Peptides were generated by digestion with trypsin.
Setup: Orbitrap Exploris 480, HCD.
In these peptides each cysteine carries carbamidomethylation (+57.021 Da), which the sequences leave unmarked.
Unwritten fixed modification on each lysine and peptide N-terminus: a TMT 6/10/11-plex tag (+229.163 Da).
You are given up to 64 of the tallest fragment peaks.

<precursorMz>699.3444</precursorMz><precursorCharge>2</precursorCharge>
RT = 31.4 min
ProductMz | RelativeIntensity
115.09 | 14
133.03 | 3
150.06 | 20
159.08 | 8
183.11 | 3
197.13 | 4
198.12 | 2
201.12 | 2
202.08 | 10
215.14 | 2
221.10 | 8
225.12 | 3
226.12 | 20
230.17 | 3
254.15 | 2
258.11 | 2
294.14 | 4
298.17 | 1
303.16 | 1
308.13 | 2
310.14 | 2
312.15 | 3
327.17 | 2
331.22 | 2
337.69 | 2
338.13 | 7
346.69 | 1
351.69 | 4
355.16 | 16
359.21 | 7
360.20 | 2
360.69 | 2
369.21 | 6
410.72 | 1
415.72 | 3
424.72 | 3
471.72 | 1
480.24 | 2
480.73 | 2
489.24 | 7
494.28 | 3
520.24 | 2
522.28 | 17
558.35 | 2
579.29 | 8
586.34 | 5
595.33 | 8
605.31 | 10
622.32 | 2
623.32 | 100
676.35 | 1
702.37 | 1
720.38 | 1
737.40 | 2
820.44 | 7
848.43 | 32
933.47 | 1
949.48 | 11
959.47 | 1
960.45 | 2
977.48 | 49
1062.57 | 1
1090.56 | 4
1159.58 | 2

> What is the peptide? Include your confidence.
1) EYTPQEISAM (prob. 99%)

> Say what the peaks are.
* 623.32 = b3
* 977.48 = b6
* 848.43 = b5
* 226.12 = internal PQ
* 150.06 = y1
* 522.28 = b2
* 355.16 = internal PQE
* 949.48 = a6
* 605.31 = b3-H2O
* 159.08 = internal SA
* 221.10 = y2
* 595.33 = a3
* 820.44 = a5
* 359.21 = b1
* 1090.56 = b7
* 183.11 = internal IS-H2O
* 230.17 = cleaved tag
* 494.28 = a2
* 960.45 = b6-NH3
* 308.13 = y3
* 258.11 = internal QE
* 201.12 = internal IS
* 331.22 = a1
* 327.17 = internal TPQ
* 198.12 = internal PQ-CO
* 1159.58 = b8-H2O
* 1062.57 = a7
* 959.47 = b6-H2O
* 702.37 = b4-H2O
* 720.38 = b4

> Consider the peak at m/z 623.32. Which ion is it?
m/z 623.32 is b3: the first 3 residues (EYT), charge 1+.

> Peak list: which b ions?
b1, b2, b3, b4, b5, b6 and b7.

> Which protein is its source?
Chaperone protein DnaK (dnaK, A0A0N0ZVN3, Chryseobacterium indologenes), residues 107 to 116; number of other genes with the same peptide: 1.